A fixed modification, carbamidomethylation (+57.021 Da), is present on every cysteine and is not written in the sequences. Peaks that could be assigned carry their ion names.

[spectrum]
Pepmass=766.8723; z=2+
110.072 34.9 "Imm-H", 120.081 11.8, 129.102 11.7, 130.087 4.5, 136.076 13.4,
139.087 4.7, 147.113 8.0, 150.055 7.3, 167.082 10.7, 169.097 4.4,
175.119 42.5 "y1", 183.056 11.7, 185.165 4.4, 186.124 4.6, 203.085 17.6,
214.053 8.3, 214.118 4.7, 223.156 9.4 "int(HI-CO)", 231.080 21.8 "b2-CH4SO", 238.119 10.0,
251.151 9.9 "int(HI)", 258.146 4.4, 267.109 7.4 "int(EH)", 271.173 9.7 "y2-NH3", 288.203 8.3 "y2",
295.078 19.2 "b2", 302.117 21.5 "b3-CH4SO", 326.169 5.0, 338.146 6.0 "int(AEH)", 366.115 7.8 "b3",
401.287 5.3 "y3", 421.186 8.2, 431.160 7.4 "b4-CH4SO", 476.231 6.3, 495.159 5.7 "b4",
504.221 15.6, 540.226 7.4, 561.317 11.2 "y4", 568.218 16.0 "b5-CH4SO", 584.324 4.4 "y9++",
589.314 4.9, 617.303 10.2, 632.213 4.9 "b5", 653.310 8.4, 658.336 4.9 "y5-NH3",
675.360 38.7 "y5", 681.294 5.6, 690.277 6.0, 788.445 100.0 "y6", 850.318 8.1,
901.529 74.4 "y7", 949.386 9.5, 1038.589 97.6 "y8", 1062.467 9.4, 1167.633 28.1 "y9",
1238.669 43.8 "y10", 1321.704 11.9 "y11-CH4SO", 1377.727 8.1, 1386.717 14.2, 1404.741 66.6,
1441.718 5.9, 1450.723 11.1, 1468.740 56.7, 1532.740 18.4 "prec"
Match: M[Oxidation]M[Oxidation]AEHILNCILR (99%)
Mods: oxidation on M1 and oxidation on M2
Chemical formula: C63H109N19O19S3
Error: -0.6 ppm
Cleavages seen: 10 of 11

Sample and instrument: Species listed for the study: Spodoptera frugiperda and Trichoplusia ni. Recorded for this sample: strain: Sf21; material: cells; extract: tryptic peptides, high pH reversed-phase prefractionated; method: MaxQuant Andromeda peak list, HCD FTMS. The proteins underwent trypsin digestion. Fragment m/z values are singly charged equivalents where a charge could be assigned, and as recorded otherwise.